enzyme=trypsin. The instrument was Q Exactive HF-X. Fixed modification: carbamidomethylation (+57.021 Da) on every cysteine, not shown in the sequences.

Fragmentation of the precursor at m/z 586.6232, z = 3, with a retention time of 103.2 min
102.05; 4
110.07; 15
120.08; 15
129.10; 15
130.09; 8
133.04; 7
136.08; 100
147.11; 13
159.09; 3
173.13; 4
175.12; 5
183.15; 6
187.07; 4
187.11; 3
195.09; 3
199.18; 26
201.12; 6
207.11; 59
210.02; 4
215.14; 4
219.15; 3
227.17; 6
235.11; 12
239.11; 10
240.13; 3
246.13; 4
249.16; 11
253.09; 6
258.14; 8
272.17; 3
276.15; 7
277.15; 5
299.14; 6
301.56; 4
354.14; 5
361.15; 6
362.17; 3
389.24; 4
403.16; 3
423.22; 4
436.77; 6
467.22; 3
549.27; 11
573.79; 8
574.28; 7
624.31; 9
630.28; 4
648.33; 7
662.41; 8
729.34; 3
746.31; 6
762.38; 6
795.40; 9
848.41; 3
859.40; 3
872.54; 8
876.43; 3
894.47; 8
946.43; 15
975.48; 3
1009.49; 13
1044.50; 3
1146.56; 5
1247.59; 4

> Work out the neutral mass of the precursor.
First m/z − 1.00728, then × 3: 1756.848 Da.

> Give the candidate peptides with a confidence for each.
AYYLTHDVFVCLEK 99%

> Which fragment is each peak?
102.05 imm(E)
110.07 imm(H)
120.08 imm(F)
129.10 y1-H2O
130.09 y1-NH3
133.04 imm(C(cam))
136.08 imm(Y)
147.11 y1
207.11 a2
215.14 int. LT
235.11 b2
239.11 int. TH
249.16 int. YL-CO
253.09 int. HD
258.14 y2-H2O
276.15 y2
277.15 int. YL
354.14 int. THD
362.17 int. DVF
389.24 y3
403.16 int. CLE
467.22 int. LTHD
549.27 y4
573.79 y9++
624.31 y10++
648.33 y5
762.38 y12++
795.40 y6
894.47 y7
1009.49 y8
1146.56 y9
1247.59 y10

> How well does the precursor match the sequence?
That is an error of -1.0 ppm, since the calculated m/z is 586.6238.

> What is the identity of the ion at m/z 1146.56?
m/z 1146.56 represents y9, namely the last 9 residues (HDVFVCLEK), charge 1+.

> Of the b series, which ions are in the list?
b2.